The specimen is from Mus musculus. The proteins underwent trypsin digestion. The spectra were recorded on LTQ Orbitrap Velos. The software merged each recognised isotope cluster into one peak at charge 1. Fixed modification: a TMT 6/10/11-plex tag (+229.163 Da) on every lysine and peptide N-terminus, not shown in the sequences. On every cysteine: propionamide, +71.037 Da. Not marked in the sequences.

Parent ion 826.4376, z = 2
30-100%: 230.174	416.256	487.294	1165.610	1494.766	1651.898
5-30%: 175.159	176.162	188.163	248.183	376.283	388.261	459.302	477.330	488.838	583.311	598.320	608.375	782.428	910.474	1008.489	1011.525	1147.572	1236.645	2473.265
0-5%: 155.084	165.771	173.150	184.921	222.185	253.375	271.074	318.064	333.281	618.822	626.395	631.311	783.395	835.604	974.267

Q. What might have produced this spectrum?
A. WAPGTQCMTK [0.99]

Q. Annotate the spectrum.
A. 376.283 -> y1, 477.330 -> y2, 608.375 -> y3, 782.428 -> y4, 910.474 -> y5, 1011.525 -> y6, 1165.610 -> y8, 583.311 -> y8++, 1236.645 -> y9, 618.822 -> y9++, 416.256 -> b1, 487.294 -> b2, 388.261 -> a1, 459.302 -> a2, 1651.898 -> precursor, 155.084 -> int PG, 230.174 -> cleaved tag

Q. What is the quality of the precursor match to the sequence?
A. With a calculated m/z of 826.4387, the error comes to -1.3 ppm.